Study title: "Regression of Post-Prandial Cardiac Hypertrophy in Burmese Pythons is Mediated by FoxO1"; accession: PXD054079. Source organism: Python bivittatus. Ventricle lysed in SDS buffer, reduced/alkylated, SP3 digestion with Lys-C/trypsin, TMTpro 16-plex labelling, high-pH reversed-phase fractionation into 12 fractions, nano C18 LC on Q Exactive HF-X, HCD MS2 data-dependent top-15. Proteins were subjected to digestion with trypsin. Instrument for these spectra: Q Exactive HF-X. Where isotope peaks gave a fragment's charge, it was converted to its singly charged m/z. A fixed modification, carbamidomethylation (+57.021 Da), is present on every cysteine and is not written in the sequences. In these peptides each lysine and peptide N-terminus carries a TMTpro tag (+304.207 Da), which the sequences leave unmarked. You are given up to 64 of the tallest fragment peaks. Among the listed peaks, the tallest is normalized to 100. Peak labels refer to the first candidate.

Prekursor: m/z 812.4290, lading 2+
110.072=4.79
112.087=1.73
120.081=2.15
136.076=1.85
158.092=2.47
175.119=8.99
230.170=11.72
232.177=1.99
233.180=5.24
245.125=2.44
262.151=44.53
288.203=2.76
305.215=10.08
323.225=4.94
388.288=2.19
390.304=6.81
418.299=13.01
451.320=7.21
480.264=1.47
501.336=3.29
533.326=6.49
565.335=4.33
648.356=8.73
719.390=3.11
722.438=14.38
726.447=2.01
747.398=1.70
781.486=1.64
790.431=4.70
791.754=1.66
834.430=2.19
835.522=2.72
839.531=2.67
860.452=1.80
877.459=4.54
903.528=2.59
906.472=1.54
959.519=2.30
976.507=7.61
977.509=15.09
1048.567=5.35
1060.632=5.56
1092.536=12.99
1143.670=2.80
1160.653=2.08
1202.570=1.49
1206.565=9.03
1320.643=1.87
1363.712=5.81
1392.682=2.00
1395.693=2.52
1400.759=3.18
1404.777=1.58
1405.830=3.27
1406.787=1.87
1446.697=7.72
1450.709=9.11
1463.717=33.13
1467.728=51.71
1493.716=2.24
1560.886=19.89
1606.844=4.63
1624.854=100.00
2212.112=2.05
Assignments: 112.09 (Imm-R-NH3), 158.09 (y1-NH3), 175.12 (y1), 245.13 (y2-NH3), 262.15 (y2), 305.22 (whole tag), 390.30 (a1), 418.30 (b1), 533.33 (b2), 648.36 (b3), 719.39 (b4), 747.40 (y7), 790.43 (b5), 834.43 (y8), 877.46 (b6), 976.51 (y10), 1160.65 (b9), 1206.57 (y12)
ID: LDDAASVALSDSR, probability 99%
Modified residues: only the fixed ones
Formula: C61[13C]7H115N17[15N]2O26
Error: -0.1 ppm
Explained intensity: 27%
From protein: Suppressor protein SRP40-like (LOC103063241, A0A9F2RFM3)
Protein positions: 258-270
Taxon: Python bivittatus
Order taken from the database: V7-L9, S10-D11